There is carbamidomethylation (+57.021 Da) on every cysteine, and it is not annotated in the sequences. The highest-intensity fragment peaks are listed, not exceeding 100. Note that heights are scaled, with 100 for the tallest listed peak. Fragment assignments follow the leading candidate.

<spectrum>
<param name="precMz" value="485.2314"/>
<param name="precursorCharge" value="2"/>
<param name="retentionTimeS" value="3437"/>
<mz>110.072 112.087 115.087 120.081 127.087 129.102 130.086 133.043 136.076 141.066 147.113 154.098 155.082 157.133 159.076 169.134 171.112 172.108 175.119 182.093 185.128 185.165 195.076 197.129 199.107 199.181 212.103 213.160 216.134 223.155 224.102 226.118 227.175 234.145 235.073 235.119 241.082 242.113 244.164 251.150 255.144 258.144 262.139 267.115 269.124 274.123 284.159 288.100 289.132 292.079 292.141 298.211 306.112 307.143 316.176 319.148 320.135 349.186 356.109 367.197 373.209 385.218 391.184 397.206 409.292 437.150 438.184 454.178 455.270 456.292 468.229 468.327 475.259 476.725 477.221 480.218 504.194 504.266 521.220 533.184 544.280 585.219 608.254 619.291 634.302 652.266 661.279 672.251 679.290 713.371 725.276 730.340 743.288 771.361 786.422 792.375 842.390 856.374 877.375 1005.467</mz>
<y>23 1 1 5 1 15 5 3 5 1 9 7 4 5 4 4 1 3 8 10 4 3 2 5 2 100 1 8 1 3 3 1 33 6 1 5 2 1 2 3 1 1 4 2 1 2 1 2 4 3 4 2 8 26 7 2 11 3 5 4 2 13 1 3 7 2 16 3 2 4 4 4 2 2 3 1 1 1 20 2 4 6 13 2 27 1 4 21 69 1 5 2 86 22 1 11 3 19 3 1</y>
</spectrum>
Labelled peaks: 147.113 = y1 +K, 307.143 = y2 +C, 438.184 = y3 +M, 585.219 = y4 +M(ox), 672.251 = y5 +S, 743.288 = y6 +A, 856.374 = y7 +L, 227.175 = b2 +LL, 298.211 = b3 +A, 129.102 = y1-H2O, 130.086 = y1-NH3, 289.132 = y2-H2O, 521.220 = y4-CH4SO, 608.254 = y5-CH4SO, 679.290 = y6-CH4SO, 725.276 = y6-H2O, 792.375 = y7-CH4SO, 199.181 = a2, 141.066 = int. AS-H2O, 157.133 = int. LA-CO, 159.076 = int. AS, 185.128 = int. LA, 235.073 = int. SM(ox), 288.100 = int. ASM(ox)-H2O, 292.079 = int. MC, 306.112 = int. ASM(ox), 437.150 = int. ASM(ox)M, 133.043 = immonium C(cam)
Top hit: LLASM(ox)MCK (0.50); else LLASMM(ox)CK (0.45)
The fragments leave the site open.

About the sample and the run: The sample was prepared from Homo sapiens. Sample details: strain: HEK293T; material: cells; method: Q Exactive, data-dependent MS/MS. The peptides result from digestion with trypsin. Dissociation method: HCD.